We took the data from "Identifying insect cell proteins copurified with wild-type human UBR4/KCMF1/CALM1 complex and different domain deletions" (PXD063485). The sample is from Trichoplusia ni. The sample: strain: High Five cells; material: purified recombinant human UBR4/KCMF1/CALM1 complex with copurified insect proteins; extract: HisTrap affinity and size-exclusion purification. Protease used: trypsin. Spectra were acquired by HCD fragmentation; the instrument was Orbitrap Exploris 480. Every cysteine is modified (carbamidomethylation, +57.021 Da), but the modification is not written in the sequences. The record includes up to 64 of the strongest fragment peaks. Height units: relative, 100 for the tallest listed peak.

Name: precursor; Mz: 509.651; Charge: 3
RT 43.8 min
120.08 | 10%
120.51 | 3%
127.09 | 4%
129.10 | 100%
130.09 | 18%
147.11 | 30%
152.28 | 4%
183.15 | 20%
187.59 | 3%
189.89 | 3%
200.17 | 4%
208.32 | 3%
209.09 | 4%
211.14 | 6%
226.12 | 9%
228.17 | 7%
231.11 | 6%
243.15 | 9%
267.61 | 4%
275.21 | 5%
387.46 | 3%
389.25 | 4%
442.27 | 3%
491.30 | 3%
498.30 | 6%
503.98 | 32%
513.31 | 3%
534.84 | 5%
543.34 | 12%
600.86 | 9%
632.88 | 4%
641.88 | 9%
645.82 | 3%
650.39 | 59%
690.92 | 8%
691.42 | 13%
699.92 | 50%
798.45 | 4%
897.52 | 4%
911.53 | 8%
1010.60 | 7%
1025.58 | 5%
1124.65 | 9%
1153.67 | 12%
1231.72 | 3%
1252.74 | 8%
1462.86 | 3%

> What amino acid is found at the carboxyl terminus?
Lysine, symbol K.

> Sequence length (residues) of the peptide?
The peptide is 13 residues long.

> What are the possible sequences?
KVVDNLRTVINKK - 99%

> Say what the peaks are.
147.11 = y1 | 275.21 = y2 | 389.25 = y3 | 543.34 = y9 2+ | 600.86 = y10 2+ | 650.39 = y11 2+ | 699.92 = y12 2+ | 228.17 = b2 | 442.27 = b4 | 513.31 = b9 2+ | 1252.74 = b11 | 690.92 = b12 2+ | 129.10 = y1-H2O | 130.09 = y1-NH3 | 534.84 = y9-NH3 2+ | 641.88 = y11-NH3 2+ | 691.42 = y12-NH3 2+ | 211.14 = b2-NH3 | 200.17 = a2 | 503.98 = precursor-NH3 3+ | 243.15 = int. NK

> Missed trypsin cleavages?
Missed after K1, R7 and K12; count 3.

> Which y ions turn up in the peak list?
y1, y2, y3, y9, y10, y11 and y12.